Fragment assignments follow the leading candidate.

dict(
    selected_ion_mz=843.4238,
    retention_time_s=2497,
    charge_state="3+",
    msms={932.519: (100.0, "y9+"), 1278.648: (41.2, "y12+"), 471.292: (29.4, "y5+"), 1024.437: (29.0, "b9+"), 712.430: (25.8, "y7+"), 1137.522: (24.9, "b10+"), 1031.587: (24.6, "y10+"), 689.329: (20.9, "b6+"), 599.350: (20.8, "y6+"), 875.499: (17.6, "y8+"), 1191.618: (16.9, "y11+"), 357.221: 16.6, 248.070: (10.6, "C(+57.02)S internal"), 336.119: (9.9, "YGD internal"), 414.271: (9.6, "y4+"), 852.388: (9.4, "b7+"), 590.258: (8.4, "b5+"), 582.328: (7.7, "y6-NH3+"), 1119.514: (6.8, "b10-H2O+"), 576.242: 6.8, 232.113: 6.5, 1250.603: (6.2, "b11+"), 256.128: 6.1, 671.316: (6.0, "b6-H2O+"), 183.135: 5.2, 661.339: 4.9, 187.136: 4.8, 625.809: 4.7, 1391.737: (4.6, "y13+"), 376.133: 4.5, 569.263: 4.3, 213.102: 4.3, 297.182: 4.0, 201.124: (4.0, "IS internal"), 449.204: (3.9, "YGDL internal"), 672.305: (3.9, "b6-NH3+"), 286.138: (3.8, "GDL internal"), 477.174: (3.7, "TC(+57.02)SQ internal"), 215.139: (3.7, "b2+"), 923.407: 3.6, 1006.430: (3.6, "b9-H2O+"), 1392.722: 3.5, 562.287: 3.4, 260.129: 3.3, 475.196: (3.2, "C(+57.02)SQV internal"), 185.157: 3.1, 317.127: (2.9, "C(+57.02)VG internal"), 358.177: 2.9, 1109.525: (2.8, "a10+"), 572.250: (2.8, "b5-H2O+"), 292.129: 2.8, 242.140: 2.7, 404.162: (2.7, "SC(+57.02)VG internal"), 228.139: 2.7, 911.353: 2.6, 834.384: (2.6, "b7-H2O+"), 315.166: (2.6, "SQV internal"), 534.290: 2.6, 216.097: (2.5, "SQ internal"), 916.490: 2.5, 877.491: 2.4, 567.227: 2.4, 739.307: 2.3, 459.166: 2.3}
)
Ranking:
* ITC(+57.02)SQVYGDLISC(+57.02)VGYLQGGPIK (possible, 50%)
* LTC(+57.02)SQVYGDLISC(+57.02)VGYLQGGPIK (possible, 50%)
I/L variants: identical fragment masses.
Precursor neutral mass: 2527.250 Da

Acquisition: Sample source (organism): Musa AAB Group. Lyophilized fruit pulp; phenol extraction with ammonium acetate precipitation; 20 µg protein trypsin digested, C18 spin column cleanup; Ultimate 3000 UPLC with Q Exactive Orbitrap; label-free quantification in Progenesis with Mascot search. Recorded for this sample: material: fruit pulp; extract: phenol extraction, ammonium acetate precipitation, tryptic digest. Protease used: trypsin. Spectrometer: Q Exactive.